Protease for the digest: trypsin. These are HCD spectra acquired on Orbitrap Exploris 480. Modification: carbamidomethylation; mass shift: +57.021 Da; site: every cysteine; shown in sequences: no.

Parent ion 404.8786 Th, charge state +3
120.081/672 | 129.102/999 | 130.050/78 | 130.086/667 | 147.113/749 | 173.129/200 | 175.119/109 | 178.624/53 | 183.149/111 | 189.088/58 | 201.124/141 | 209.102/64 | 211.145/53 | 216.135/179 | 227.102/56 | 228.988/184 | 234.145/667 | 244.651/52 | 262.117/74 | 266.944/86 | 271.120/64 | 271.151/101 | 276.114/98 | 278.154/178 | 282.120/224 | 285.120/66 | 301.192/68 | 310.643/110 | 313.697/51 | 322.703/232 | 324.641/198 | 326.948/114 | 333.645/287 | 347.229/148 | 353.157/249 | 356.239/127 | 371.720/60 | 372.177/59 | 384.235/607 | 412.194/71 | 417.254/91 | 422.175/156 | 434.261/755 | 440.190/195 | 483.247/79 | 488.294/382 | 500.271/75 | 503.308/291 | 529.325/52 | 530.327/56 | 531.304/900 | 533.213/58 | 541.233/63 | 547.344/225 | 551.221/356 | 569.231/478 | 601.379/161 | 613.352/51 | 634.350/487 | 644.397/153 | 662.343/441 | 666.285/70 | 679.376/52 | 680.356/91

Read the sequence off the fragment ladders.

The precursor appears at m/z 404.8786 with charge 3+; its neutral mass is 1211.614 Da.

y ladder, read from the C-terminal end, beginning with water plus a proton (19.018):
y1 147.113: +128.095 = K
y2 234.145: +87.032 = S
y3 347.229: +113.084 = L/I
y4 434.261: +87.032 = S
y5 547.344: +113.083 = L/I
y6 644.397: +97.053 = P
Between the last y ion and the whole peptide (MH+): 568.22 = a gap that this step does not resolve

b ladder, read from the N-terminal end, beginning with a proton (1.007):
b(n) 282.120: +281.113 = a gap that this step does not resolve
b(n) 353.157: +71.037 = A
b(n) 440.190: +87.033 = S
b(n) 569.231: +129.041 = E
b(n) 666.285: +97.054 = P

Together the steps give [gap 281.113]ASEPLSLSK, with each open stretch written as its mass. L is written for L/I.

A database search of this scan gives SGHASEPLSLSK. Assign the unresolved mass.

The gap of 281.113 is SGH, calculated 281.112.
The peptide's calculated mass is 1211.615 Da.

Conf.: 0.99
Peak identities: {"147.11": "y1", "234.15": "y2", "347.23": "y3", "434.26": "y4", "547.34": "y5", "644.40": "y6", "322.70": "y6 2+", "282.12": "b3", "353.16": "b4", "440.19": "b5", "569.23": "b6", "285.12": "b6 2+", "666.29": "b7", "333.65": "b7 2+", "129.10": "y1-H2O", "130.09": "y1-NH3", "216.14": "y2-H2O", "313.70": "y6-H2O 2+", "422.18": "b5-H2O", "551.22": "b6-H2O", "276.11": "b6-H2O 2+", "324.64": "b7-H2O 2+", "412.19": "a5", "541.23": "a6", "173.13": "LS-CO internal", "183.15": "PL-CO internal", "201.12": "LS internal", "209.10": "HA internal", "211.15": "PL internal", "227.10": "EP internal"}